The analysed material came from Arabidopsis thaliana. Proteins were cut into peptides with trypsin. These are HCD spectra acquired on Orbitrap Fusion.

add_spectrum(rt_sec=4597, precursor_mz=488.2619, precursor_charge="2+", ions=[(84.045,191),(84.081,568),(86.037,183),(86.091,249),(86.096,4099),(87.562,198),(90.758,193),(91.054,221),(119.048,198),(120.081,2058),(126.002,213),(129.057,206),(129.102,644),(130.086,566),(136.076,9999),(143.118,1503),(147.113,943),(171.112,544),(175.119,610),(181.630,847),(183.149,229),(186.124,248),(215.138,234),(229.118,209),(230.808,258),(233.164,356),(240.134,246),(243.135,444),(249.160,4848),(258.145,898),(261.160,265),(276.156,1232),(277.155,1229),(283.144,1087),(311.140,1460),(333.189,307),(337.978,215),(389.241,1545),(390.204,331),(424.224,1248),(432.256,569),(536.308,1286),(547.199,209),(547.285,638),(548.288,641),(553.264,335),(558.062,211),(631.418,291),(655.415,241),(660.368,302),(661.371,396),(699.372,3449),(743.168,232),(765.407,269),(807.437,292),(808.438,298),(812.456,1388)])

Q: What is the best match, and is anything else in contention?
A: YLYFLEK
Posterior probability: 0.99

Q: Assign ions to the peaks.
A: y1 = 147.113, y2 = 276.156, y3 = 389.241, y4 = 536.308, y5 = 699.372, y6 = 812.456, b2 = 277.155, y1-H2O = 129.102, y1-NH3 = 130.086, y2-H2O = 258.145, a2 = 249.160, internal LE-CO = 215.138, internal FL-CO = 233.164, internal LE = 243.135, internal FL = 261.160, internal YF-CO = 283.144, internal YF = 311.140, internal FLE = 390.204, internal LYF = 424.224, internal YFLE = 553.264, imm E-H2O = 84.045, imm K-NH3 = 84.081, imm L/I = 86.096, imm F = 120.081, imm Y = 136.076

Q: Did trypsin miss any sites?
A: No, none.

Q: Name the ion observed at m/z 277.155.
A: m/z 277.155 corresponds to b2, i.e. the first 2 residues (YL), charge 1+.

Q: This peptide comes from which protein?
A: Vacuolar protein sorting-associated protein 35C (VPS35C, A8R7K9), residues 721 to 727 (other genes whose proteins hold it: 3).

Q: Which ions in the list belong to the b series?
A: b2.